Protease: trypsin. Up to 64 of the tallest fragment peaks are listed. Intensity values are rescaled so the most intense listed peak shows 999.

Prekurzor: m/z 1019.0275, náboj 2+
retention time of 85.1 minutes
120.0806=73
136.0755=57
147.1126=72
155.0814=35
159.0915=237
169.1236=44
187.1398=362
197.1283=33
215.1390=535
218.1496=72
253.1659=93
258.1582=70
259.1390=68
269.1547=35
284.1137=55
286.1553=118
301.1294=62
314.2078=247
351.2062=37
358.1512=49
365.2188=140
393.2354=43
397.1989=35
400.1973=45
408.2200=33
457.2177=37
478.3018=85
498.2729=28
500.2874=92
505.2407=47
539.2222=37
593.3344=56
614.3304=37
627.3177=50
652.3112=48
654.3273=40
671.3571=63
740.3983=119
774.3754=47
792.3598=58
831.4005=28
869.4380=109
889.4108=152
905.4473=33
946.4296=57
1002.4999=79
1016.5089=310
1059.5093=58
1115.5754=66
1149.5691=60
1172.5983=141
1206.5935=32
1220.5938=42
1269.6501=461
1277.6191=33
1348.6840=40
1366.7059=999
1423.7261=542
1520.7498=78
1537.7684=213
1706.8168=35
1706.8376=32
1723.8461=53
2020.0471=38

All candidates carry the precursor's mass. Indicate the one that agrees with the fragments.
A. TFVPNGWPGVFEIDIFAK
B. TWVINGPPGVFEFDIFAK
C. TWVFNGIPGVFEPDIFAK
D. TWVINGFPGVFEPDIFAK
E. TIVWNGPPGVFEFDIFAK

E = TIVWNGPPGVFEFDIFAK.

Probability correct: 0.99
Identified fragments: 1366.7059 -> y12, 1423.7261 -> y13, 215.1390 -> b2, 1269.6501 -> y11, 1016.5089 -> y8, 314.2078 -> b3, 159.0915 -> W immonium, 1537.7684 -> y14, 1172.5983 -> y10, 365.2188 -> y3, 740.3983 -> y6, 286.1553 -> int. VW, 869.4380 -> y7, 500.2874 -> b4, 478.3018 -> y4, 1520.7498 -> y14-NH3, 120.0806 -> F immonium, 147.1126 -> y1, 218.1496 -> y2, 258.1582 -> int. VW-CO, 1115.5754 -> y9, 671.3571 -> b6, 301.1294 -> int. WN, 593.3344 -> y5, 1723.8461 -> y15, 627.3177 -> int. PPGVFE, 358.1512 -> int. WNG, 400.1973 -> int. VWN, 1348.6840 -> y12-H2O, 654.3273 -> b6-NH3, 457.2177 -> int. VWNG, 614.3304 -> b5, 155.0814 -> int. GP, 1706.8168 -> y15-NH3, 197.1283 -> b2-H2O, 905.4473 -> b9-NH3, 498.2729 -> int. PPGVF